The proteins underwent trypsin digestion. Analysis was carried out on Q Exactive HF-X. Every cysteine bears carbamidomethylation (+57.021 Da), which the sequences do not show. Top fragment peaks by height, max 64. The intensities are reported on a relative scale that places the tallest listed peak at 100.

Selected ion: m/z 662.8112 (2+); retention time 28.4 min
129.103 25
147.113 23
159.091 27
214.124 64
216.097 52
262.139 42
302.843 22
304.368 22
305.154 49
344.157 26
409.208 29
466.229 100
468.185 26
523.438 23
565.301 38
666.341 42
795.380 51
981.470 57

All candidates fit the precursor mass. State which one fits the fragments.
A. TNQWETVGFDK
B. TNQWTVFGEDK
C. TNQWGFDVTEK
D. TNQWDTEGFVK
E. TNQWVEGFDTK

Answer: A, TNQWETVGFDK.

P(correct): 0.99
Fragment annotation:
129.103,y1-H2O
147.113,y1
159.091,W immonium
216.097,b2
262.139,y2
344.157,b3
409.208,y3
466.229,y4
565.301,y5
666.341,y6
795.380,y7
981.470,y8